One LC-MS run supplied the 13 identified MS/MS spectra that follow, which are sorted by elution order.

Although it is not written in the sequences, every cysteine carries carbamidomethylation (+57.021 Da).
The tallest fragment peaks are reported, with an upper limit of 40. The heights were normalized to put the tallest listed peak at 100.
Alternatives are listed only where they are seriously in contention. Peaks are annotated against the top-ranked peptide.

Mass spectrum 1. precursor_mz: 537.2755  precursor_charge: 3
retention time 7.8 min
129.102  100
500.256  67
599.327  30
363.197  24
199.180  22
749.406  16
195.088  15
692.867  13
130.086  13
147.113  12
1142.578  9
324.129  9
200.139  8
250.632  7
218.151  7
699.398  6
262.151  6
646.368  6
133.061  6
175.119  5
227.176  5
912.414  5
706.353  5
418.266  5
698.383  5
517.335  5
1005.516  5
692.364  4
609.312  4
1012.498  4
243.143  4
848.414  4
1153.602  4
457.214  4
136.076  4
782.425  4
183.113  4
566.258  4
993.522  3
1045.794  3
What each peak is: y1 (175.119), y2 (262.151), y3 (363.197), y4 (500.256), y4++ (250.632), y5 (599.327), y6 (698.383), b2 (200.139), b8 (912.414), b2-NH3 (183.113), int GHE (324.129)
Peptide matches:
1) AKGHELEM[Oxidation]VVHTSR - confident
PTMs: oxidation on M8
Share of listed intensity explained: 37%
Bonds covered: 7 of 13

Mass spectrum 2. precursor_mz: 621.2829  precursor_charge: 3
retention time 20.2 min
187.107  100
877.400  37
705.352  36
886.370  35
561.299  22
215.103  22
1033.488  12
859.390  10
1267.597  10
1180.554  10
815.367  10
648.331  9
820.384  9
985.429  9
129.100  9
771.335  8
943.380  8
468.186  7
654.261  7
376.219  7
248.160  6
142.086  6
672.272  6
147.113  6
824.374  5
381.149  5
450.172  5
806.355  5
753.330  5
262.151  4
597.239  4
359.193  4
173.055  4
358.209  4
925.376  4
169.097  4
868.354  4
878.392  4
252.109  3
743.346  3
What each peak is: y1 (147.113), y2 (248.160), y3 (376.219), y5 (561.299), y6 (648.331), y7 (705.352), y8 (820.384), y9 (877.400), y11 (1033.488), y12 (1180.554), y13 (1267.597), y17++ (824.374), b2 (215.103), b9 (886.370), b10 (985.429), y3-H2O (358.209), y3-NH3 (359.193), y9-H2O (859.390), y17-H2O++ (815.367), b9-H2O (868.354), a2 (187.107), int GD (173.055), int GGH (252.109), int EGGH (381.149)
Peptide matches:
1) DVEGGHSFGVGDGSGQQTK - confident
PTMs: none
Share of listed intensity explained: 81%
Bonds covered: 13 of 18

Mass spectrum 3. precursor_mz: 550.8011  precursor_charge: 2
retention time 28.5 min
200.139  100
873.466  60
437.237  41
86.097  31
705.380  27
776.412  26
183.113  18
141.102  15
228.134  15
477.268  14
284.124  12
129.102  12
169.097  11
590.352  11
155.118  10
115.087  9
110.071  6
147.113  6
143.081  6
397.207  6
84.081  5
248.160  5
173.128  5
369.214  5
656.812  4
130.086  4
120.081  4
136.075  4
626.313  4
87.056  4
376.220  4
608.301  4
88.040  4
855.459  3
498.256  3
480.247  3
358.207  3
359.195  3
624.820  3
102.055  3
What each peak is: y1 (147.113), y2 (248.160), y3 (376.220), y4 (477.268), y5 (590.352), y6 (705.380), y7 (776.412), y8 (873.466), y8++ (437.237), b2 (228.134), y1-H2O (129.102), y1-NH3 (130.086), y3-H2O (358.207), y3-NH3 (359.195), y8-H2O (855.459), a1 (87.056), a2 (200.139), int PA-CO (141.102), int PA (169.097), int PAD (284.124), int LPAD (397.207), int PADIT (498.256), int PADITQ (626.313), immonium K-NH3 (84.081), immonium L/I (86.097), immonium D (88.040)
Peptide matches:
1) NLPADITQTK - confident
PTMs: none
Share of listed intensity explained: 84%
Bonds covered: 8 of 9

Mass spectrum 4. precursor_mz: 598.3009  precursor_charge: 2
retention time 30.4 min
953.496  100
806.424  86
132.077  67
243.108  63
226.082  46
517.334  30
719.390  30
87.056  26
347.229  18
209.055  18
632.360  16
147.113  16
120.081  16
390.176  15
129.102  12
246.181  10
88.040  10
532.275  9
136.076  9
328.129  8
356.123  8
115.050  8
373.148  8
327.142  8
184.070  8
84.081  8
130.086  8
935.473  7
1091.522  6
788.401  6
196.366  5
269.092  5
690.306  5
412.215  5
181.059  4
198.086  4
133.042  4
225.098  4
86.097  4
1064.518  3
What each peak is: y1 (147.113), y2 (246.181), y3 (347.229), y5 (517.334), y6 (632.360), y7 (719.390), y8 (806.424), y9 (953.496), b2 (243.108), b3 (390.176), y1-H2O (129.102), y1-NH3 (130.086), y10-NH3 (1064.518), y10-H2O++ (532.275), b2-H2O (225.098), b2-NH3 (226.082), b3-NH3 (373.148), a1 (87.056), immonium K-NH3 (84.081), immonium L/I (86.097), immonium D (88.040), immonium F (120.081)
Peptide matches:
1) NQFSSDGLTVK - confident
PTMs: none
Share of listed intensity explained: 74%
Bonds covered: 8 of 10

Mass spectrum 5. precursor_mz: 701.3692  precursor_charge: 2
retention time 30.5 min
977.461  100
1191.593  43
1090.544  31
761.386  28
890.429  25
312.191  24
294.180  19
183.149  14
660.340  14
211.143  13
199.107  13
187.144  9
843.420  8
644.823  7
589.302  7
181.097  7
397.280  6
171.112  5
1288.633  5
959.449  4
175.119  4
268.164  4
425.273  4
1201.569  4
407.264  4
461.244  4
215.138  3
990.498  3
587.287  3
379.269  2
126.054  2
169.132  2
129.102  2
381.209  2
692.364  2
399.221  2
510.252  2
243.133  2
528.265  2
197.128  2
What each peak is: y1 (175.119), y4 (461.244), y5 (589.302), y6 (660.340), y7 (761.386), y8 (890.429), y9 (977.461), y10 (1090.544), y11 (1191.593), y12 (1288.633), y12++ (644.823), b2 (211.143), b3 (312.191), b4 (425.273), y9-H2O (959.449), b3-H2O (294.180), b4-H2O (407.264), a2 (183.149), a4 (397.280), precursor-H2O++ (692.364), int PT-CO (171.112), int PT-H2O (181.097), int TI-CO (187.144), int TI-H2O (197.128), int PT (199.107), int TI (215.138), int PTIS (399.221), int PTISE (528.265)
Peptide matches:
1) LPTISETAQNTAR - confident
PTMs: none
Share of listed intensity explained: 92%
Bonds covered: 10 of 12

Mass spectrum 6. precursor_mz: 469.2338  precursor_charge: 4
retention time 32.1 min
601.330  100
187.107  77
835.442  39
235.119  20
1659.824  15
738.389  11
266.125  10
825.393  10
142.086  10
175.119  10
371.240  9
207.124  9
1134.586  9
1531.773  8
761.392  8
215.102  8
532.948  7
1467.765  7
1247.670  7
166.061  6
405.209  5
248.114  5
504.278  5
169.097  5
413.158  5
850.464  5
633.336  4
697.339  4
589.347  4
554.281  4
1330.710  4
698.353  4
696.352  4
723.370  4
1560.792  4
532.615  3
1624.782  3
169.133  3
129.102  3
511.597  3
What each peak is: y1 (175.119), y3 (405.209), y4 (504.278), y5 (601.330), y6 (738.389), y7 (835.442), y10 (1134.586), y11 (1247.670), y13 (1531.773), y15 (1659.824), b2 (215.102), y12-CH4SO (1330.710), y13-CH4SO (1467.765), a2 (187.107), int PH-CO (207.124), int PH (235.119), int GAH (266.125), int GAHM[Oxidation] (413.158)
Peptide matches:
1) DVGAHM[Oxidation]LGLEPHPVTER - probable
PTMs: oxidation on M6
Share of listed intensity explained: 76%
Bonds covered: 10 of 16

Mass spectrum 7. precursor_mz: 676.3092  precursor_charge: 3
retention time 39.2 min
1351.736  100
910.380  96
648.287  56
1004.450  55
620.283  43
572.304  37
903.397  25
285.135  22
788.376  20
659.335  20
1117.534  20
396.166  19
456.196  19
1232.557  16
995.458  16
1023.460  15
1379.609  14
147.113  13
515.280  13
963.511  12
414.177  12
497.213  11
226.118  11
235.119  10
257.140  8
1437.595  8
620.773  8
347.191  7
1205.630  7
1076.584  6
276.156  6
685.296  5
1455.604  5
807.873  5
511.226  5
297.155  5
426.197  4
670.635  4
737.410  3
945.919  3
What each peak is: y1 (147.113), y2 (276.156), y3 (347.191), y5 (572.304), y6 (659.335), y7 (788.376), y8 (903.397), y9 (1004.450), y10 (1117.534), y11 (1232.557), y12 (1379.609), b2 (285.135), b3 (414.177), b4 (511.226), b5 (648.287), b7 (910.380), b8 (1023.460), b10++ (620.283), b12 (1455.604), b3-H2O (396.166), b12-H2O (1437.595), a2 (257.140), precursor-NH3+++ (670.635), int PQ (226.118), int PH (235.119), int PQA (297.155), int PQAE (426.197), int PHFD (497.213)
Peptide matches:
1) HFEPHFDITDESPQAEK - confident
PTMs: none
Share of listed intensity explained: 74%
Bonds covered: 14 of 16

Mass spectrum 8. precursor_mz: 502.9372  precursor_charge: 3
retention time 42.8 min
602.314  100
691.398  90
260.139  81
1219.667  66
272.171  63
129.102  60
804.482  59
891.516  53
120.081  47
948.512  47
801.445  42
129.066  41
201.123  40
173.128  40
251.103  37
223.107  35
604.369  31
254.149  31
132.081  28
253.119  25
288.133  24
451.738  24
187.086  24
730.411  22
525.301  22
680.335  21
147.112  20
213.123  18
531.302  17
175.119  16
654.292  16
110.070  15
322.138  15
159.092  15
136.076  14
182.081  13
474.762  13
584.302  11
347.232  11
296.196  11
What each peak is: y1 (147.112), y6 (602.314), y7 (730.411), y8 (801.445), y9 (948.512), y9++ (474.762), y10++ (531.302), y12 (1219.667), b2 (288.133), y1-H2O (129.102), y6-H2O (584.302), a2 (260.139), immonium F (120.081), immonium W (159.092)
Peptide matches:
1) TWGTLFAKPGTAEK - confident
PTMs: none
Share of listed intensity explained: 42%
Bonds covered: 7 of 13
Probably co-isolated: LSLSGTVLSK, charge 2, m/z 502.80; its peaks: b2 (201.123), y6 (604.369), y7 (691.398), y8 (804.482), y9 (891.516)

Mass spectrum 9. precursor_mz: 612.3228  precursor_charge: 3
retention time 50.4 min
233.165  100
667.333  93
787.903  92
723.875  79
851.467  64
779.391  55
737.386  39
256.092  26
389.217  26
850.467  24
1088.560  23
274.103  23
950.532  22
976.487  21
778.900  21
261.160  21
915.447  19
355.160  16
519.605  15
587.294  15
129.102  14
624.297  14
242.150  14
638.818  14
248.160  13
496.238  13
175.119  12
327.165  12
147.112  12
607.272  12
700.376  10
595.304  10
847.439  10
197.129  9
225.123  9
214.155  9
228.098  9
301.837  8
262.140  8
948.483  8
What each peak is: y1 (175.119), y9 (1088.560), y10++ (595.304), y11++ (638.818), y12++ (667.333), y13++ (723.875), y14++ (787.903), b2 (261.160), b3 (389.217), y7-NH3 (915.447), y14-H2O++ (778.900), y14-NH3++ (779.391), a2 (233.165), int IQ-CO (214.155), int IQ (242.150)
Peptide matches:
1) FIQLGSTGVWQTEGRR - probable
PTMs: none
Share of listed intensity explained: 58%
Bonds covered: 7 of 15
Probably co-isolated: DGTVLLQAYDK, charge 2, m/z 611.82; its peaks: y1 (147.112), y2 (262.140), b3 (274.103), y4 (496.238), y5 (624.297), y6 (737.386), y7 (850.467)

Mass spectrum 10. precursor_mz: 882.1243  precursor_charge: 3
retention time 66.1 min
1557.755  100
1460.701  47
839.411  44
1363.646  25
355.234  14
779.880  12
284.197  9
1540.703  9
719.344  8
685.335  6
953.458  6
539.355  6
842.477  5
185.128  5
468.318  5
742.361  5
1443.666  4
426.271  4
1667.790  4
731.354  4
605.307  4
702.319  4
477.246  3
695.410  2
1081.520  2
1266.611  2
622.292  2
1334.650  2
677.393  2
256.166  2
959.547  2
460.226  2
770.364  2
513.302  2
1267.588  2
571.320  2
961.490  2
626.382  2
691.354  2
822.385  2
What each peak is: y4 (460.226), y6 (685.335), y7 (742.361), y8 (839.411), y9 (953.458), y10 (1081.520), y13 (1363.646), y14 (1460.701), y15 (1557.755), b2 (185.128), b3 (284.197), b4 (355.234), b5 (468.318), b6 (539.355), b7 (626.382), b10 (959.547), y8-NH3 (822.385), y14-NH3 (1443.666), b8-H2O (695.410), b9-H2O (842.477), int AIA (256.166), int PPPGQ (477.246), int PPPGQQ (605.307), int PPGQQN (622.292)
Peptide matches:
1) AIVAIASSFVQPPPGQQNPGPQNNGR - confident
PTMs: none
Share of listed intensity explained: 83%
Bonds covered: 16 of 25

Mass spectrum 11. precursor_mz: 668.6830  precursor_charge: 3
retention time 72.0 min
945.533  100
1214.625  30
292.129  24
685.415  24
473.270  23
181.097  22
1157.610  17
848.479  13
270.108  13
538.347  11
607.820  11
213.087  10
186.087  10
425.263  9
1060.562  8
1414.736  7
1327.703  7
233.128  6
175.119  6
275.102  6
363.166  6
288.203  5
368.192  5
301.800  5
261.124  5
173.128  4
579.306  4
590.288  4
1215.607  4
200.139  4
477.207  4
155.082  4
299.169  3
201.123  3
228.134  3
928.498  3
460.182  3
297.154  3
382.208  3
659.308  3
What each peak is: y1 (175.119), y2 (288.203), y3 (425.263), y4 (538.347), y5 (685.415), y6 (848.479), y7 (945.533), y7++ (473.270), y8 (1060.562), y9 (1157.610), y9++ (579.306), y10 (1214.625), y10++ (607.820), y11 (1327.703), y12 (1414.736), b2 (292.129), b3 (363.166), b4 (477.207), b5 (590.288), y7-NH3 (928.498), b2-NH3 (275.102), b4-NH3 (460.182), b6-H2O (659.308), int GP (155.082), int IS-CO (173.128), int AN (186.087), int NI-CO (200.139), int IS (201.123), int PD (213.087), int NI (228.134), int PY-CO (233.128), int PY (261.124), int GPD (270.108), int ANI (299.169)
Peptide matches:
1) YQANISLGPDPYFLHLR - confident
PTMs: none
Share of listed intensity explained: 90%
Bonds covered: 15 of 16

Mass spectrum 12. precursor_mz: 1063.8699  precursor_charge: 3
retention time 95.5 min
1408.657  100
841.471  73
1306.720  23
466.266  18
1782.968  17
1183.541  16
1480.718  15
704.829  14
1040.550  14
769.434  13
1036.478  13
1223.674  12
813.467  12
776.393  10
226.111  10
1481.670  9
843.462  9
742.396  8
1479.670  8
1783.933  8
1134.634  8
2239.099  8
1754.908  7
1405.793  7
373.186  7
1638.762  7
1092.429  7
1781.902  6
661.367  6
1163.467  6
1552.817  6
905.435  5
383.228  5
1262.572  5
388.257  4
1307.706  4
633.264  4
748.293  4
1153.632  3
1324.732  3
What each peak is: y4 (388.257), y6 (661.367), y7 (776.393), y8 (905.435), y9 (1036.478), y10 (1183.541), y12 (1408.657), y12++ (704.829), b6 (742.396), b7 (841.471), b11 (1223.674), b12 (1324.732), b10-H2O (1134.634), b12-H2O (1306.720), b12-NH3 (1307.706), b13-H2O (1405.793), a7 (813.467), int PQF (373.186), int PTLA (383.228), int PQFME (633.264), int PQFMED (748.293)
Peptide matches:
1) RQGTIWVPTLATVESAAPQFMEDCLAAVK - probable
PTMs: only the fixed ones
Share of listed intensity explained: 66%
Bonds covered: 11 of 28

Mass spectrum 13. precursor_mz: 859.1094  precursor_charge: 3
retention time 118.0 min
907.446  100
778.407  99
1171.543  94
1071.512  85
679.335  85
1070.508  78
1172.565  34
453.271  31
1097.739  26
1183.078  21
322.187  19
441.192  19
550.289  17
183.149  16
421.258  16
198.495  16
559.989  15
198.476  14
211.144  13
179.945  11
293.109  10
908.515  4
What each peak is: y2 (322.187), y3 (421.258), y4 (550.289), y5 (679.335), y6 (778.407), y7 (907.446), y8 (1070.508), y9 (1171.543), int PL-CO (183.149), int PL (211.144), int YE (293.109), int PVED (441.192), int PLLE (453.271), y8 M+1 (1071.512)
Peptide matches:
1) VVPLLEAPVEDELTYEVEEVFR - probable
PTMs: none
Share of listed intensity explained: 83%
Bonds covered: 8 of 21

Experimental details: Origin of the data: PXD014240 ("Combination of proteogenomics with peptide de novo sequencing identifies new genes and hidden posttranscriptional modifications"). Sample source (organism): Sordaria macrospora. Digestion of the proteins employed trypsin.